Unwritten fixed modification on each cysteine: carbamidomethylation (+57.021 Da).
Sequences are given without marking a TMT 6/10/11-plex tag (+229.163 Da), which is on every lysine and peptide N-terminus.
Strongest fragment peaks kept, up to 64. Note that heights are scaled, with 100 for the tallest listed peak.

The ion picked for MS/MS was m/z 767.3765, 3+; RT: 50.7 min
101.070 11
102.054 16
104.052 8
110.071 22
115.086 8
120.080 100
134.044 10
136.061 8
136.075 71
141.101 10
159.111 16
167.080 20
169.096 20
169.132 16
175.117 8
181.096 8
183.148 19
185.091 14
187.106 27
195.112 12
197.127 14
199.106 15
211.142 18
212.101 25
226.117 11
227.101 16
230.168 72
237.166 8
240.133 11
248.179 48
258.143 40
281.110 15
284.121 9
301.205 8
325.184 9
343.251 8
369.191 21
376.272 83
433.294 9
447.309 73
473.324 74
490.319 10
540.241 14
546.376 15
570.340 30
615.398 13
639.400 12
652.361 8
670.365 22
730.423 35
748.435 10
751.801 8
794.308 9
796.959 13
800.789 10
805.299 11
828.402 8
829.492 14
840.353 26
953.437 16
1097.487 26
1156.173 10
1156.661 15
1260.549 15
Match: MCDFGISGYLVDS(ph)VAK
Posterior probability: 99%
PTMs: phosphorylation on S13
Explained intensity: 46%
Precursor neutral mass: 2299.108 Da
Labelled peaks:
101.070 11 ?
102.054 16 ?
104.052 8 Imm-M
110.071 22 ?
115.086 8 ?
120.080 100 Imm-F
134.044 10 ?
136.061 8 ?
136.075 71 Imm-Y
141.101 10 ?
159.111 16 ?
167.080 20 ?
169.096 20 ?
169.132 16 ?
175.117 8 ?
181.096 8 ?
183.148 19 ?
185.091 14 ?
187.106 27 ?
195.112 12 ?
197.127 14 ?
199.106 15 ?
211.142 18 ?
212.101 25 ?
226.117 11 ?
227.101 16 ?
230.168 72 tag ion
237.166 8 ?
240.133 11 GIS-H2O internal
248.179 48 ?
258.143 40 GIS internal
281.110 15 ?
284.121 9 ?
301.205 8 ?
325.184 9 ?
343.251 8 ?
369.191 21 ?
376.272 83 y1
433.294 9 ?
447.309 73 y2
473.324 74 ?
490.319 10 ?
540.241 14 ?
546.376 15 y3
570.340 30 ?
615.398 13 y4-H3PO4
639.400 12 ?
652.361 8 ?
670.365 22 ?
730.423 35 y5-H3PO4
748.435 10 ?
751.801 8 ?
794.308 9 ?
796.959 13 ?
800.789 10 ?
805.299 11 ?
828.402 8 y5
829.492 14 y6-H3PO4
840.353 26 b5
953.437 16 b6
1097.487 26 b8
1156.173 10 ?
1156.661 15 ?
1260.549 15 b9

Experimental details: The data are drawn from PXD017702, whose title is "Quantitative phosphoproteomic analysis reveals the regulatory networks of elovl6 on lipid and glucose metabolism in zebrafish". The sample was prepared from Danio rerio. Conditions of this sample: material: liver; extract: IMAC phosphopeptide enrichment; tmt mix: wild type and elovl6 knockout livers. The digest was prepared with trypsin. Spectra were recorded on Q Exactive Plus using HCD fragmentation.